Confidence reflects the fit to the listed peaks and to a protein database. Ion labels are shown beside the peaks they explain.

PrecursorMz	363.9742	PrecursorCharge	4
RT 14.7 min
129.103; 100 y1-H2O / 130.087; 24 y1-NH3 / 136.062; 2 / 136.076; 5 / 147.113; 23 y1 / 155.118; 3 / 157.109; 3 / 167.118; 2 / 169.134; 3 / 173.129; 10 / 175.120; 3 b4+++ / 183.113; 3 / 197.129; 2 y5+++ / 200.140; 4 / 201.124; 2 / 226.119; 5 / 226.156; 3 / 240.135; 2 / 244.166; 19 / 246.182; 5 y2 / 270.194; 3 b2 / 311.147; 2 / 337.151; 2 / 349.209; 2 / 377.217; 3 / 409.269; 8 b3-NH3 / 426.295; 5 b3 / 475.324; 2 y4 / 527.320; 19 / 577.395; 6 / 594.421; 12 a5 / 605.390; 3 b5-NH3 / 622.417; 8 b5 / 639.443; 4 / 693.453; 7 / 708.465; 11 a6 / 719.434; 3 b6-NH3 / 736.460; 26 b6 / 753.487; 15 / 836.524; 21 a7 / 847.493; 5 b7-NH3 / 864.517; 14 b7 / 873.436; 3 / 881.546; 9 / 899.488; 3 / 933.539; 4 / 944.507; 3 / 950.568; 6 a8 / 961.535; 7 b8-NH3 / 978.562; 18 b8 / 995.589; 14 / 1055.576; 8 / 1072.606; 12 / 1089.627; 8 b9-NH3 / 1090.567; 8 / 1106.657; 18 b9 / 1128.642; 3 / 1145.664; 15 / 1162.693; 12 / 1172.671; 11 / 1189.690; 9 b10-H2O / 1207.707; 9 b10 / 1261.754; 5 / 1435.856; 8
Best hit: RLRPVNQNKTVK (prob. 99%)
Mods: none
Theoretical neutral mass: 1451.8685 Da
Explained intensity: 59%
Backbone bonds with an ion: 10 of 11
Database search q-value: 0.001
From protein: RNA-binding protein FXR1 (FXR1, P51114)
Organism: Homo sapiens
Neutral mass: 1451.868 Da
Stretches of unproven order: R1-L2

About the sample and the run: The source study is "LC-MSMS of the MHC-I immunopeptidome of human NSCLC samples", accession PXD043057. The sample was taken from Homo sapiens. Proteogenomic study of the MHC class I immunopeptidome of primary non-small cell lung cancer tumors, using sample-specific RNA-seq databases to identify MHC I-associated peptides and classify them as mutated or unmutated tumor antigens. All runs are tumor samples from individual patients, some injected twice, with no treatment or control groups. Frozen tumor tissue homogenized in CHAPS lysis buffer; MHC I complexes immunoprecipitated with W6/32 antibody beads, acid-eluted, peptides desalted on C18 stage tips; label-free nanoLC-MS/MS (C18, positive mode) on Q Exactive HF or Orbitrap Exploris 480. Conditions of this sample: material: lung tumor tissue; clinical group: non-small cell lung carcinoma; extract: MHC class I immunoprecipitation (W6/32), eluted peptides. Digestion enzyme: none used.